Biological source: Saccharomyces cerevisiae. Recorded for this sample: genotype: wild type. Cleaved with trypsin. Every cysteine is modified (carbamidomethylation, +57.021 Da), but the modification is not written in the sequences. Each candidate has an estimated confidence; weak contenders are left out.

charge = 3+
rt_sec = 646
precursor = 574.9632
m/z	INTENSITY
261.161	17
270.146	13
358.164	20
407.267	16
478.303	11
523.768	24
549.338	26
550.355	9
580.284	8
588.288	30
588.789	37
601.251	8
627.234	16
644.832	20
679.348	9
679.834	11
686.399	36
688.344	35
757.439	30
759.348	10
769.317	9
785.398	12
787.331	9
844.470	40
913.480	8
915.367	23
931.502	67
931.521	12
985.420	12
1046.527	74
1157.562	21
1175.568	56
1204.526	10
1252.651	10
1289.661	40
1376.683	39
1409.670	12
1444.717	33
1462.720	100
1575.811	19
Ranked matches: {"FLSSLEDSSAHAAFLK": 0.99}
Modifications: none | Calculated mass: 1721.8625 Da | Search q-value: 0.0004 | Organism: Saccharomyces cerevisiae | Residues whose order the peaks leave open: F14-K16
Ions assigned:
  261.161 b2
  358.164 internal LED
  407.267 y3
  478.303 y4
  523.768 y10++
  549.338 y5
  588.288 y11++
  588.789 y11++ isotope
  644.832 y12++
  679.348 y13-H2O++
  679.834 y13-NH3++
  686.399 y6
  688.344 y13++
  757.439 y7
  844.470 y8
  931.502 y9
  1046.527 y10
  1157.562 y11-H2O
  1175.568 y11
  1444.717 y14-H2O
  1462.720 y14
  1575.811 y15